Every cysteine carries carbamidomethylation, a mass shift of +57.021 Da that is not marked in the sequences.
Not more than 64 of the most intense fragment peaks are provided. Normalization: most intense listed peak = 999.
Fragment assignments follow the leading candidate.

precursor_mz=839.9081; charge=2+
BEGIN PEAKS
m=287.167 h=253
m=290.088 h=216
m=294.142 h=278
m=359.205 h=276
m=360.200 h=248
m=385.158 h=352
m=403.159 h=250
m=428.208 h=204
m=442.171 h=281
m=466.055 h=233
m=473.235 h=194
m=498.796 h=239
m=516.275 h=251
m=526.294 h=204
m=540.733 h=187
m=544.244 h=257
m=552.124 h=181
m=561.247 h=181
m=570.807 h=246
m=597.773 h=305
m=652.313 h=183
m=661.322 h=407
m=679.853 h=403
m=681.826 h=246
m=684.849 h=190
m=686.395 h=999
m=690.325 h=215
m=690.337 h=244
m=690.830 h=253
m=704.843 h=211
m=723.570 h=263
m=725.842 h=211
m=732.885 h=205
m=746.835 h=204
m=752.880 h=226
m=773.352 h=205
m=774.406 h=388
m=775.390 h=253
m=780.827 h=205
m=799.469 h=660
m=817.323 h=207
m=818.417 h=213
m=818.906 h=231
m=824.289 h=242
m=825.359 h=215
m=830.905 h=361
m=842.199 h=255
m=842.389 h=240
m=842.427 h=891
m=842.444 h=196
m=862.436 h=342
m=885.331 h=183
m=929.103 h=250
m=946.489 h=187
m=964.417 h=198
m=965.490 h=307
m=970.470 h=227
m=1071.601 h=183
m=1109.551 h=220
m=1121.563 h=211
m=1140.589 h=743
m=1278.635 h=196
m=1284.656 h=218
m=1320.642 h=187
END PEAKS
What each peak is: nothing assigned
Leading candidate: no confident match
Neutral mass: 1677.802 Da

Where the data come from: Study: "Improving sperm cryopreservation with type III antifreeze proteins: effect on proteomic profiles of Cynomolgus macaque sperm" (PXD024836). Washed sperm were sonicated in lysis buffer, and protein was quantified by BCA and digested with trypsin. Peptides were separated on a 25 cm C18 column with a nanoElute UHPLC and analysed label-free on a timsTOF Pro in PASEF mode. Experimental condition: organism: Macaca fascicularis; material: sperm. Protease used: trypsin. The peptides were measured on timsTOF Pro.